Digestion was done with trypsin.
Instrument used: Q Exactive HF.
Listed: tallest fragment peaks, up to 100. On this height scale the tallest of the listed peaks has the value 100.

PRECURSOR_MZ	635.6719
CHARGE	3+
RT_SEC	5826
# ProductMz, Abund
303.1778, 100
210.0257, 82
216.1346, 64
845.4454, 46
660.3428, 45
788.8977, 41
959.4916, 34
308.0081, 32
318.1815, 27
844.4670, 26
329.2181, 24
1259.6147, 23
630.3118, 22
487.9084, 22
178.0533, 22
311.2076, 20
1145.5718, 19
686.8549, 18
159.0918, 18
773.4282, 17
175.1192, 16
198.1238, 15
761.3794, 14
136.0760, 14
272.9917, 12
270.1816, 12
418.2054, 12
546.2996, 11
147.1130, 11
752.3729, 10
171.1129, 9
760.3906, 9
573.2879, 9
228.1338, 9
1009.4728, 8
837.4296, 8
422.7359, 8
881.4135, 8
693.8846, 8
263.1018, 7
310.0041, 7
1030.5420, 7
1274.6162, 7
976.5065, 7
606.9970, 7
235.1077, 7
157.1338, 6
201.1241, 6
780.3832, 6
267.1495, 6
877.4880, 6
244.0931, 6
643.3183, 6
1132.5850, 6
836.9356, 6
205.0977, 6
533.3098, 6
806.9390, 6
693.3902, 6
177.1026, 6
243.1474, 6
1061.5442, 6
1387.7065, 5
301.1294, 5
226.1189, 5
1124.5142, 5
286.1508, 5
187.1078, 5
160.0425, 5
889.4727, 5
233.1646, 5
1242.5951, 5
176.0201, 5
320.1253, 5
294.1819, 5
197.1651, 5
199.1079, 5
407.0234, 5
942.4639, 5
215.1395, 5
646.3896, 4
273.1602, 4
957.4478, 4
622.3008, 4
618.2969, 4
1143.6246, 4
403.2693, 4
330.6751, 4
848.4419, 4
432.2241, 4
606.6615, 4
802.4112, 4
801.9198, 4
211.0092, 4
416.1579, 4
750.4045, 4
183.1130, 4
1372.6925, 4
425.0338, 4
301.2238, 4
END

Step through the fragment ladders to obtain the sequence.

The precursor sits at m/z 635.6719 with charge 3+, so the neutral mass is 1903.994 Da.

Series: y; read from: C-terminus; start: water plus a proton (19.018):
y1 175.1192: +156.1014 = R
y2 303.1778: +128.0586 = Q
y3 418.2054: +115.0276 = D
y4 546.2996: +128.0942 = K
y5 660.3428: +114.0432 = N
y6 773.4282: +113.0854 = L/I
y7 844.4670: +71.0388 = A
y8 959.4916: +115.0246 = D
y9 1145.5718: +186.0802 = W
y10 1259.6147: +114.0429 = N
y11 1372.6925: +113.0778 = L/I
Interval from the last y ion to the full peptide (MH+): 532.31 = a stretch of undetermined residues

From the N-terminus, the b series, with one proton (1.007) as its origin:
b2 216.1346: +215.1273 = maybe K + S; order not shown
b3 329.2181: +113.0835 = L/I
b5 533.3098: +204.0917 = maybe F + G; order not shown
b6 646.3896: +113.0798 = L/I
b? 1061.5442: +415.1546 = a stretch of undetermined residues
b? 1132.5850: +71.0408 = A

From these steps alone: [gap 215.1273]L[gap 204.0917]LNWDALNKDQR. Mass does not tell L from I, so L stands for either.

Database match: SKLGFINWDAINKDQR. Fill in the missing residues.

SK weighs 215.127, for the gap of 215.1273.
GF weighs 204.090, for the gap of 204.0917.
The peptide's calculated mass is 1903.990 Da.

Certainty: secure
Assigned peaks: 159.0918 -> imm(W); 171.1129 -> internal LG; 175.1192 -> y1; 177.1026 -> internal GF-CO; 198.1238 -> b2-H2O; 199.1079 -> b2-NH3; 205.0977 -> internal GF; 216.1346 -> b2; 228.1338 -> internal IN; 243.1474 -> internal NK; 244.0931 -> internal DQ; 286.1508 -> y2-NH3; 301.1294 -> internal NW; 301.2238 -> a3; 303.1778 -> y2; 311.2076 -> b3-H2O; 318.1815 -> internal LGF; 329.2181 -> b3; 330.6751 -> y5++; 416.1579 -> internal NWD; 418.2054 -> y3; 422.7359 -> y7++; 432.2241 -> internal GFIN; 533.3098 -> b5; 546.2996 -> y4; 573.2879 -> y9++; 606.6615 -> y15+++; 606.9970 -> y15+++ iso1; 630.3118 -> y10++; 643.3183 -> y5-NH3; 646.3896 -> b6; 660.3428 -> y5; 686.8549 -> y11++; 760.3906 -> y12++; 773.4282 -> y6; 780.3832 -> y13-NH3++; 788.8977 -> y13++; 801.9198 -> b14++; 844.4670 -> y7; 845.4454 -> y14++; 942.4639 -> y8-NH3; 959.4916 -> y8; 1061.5442 -> b9; 1132.5850 -> b10; 1145.5718 -> y9; 1242.5951 -> y10-NH3; 1259.6147 -> y10; 1372.6925 -> y11